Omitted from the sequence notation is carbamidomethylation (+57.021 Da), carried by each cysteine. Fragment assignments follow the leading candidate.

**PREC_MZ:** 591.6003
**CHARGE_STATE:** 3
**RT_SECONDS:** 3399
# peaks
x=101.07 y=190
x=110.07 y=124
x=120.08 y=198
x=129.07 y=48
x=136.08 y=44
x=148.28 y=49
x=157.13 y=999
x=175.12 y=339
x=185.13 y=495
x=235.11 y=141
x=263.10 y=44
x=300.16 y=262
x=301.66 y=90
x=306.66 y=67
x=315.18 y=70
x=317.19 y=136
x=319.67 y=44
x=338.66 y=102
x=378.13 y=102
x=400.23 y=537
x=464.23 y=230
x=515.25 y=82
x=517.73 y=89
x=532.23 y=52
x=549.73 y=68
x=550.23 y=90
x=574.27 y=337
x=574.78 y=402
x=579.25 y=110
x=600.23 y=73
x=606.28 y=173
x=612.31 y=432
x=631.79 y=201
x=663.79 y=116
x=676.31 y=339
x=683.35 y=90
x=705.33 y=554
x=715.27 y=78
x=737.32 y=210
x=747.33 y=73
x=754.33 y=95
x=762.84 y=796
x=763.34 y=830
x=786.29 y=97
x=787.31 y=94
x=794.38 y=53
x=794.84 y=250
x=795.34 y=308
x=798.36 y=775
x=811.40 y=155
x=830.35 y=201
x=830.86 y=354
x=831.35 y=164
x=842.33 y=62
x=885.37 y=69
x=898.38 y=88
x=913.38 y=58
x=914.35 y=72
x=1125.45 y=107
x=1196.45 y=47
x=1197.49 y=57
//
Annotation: none made
Matches: unassigned
Neutral mass: 1771.779 Da

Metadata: Origin (species): Arabidopsis thaliana. Sample details: material: immunoprecipitated protein; extract: immunoprecipitation, tryptic digest. Protein digestion was performed with trypsin. MS instrument: Q Exactive HF | fragmentation: HCD.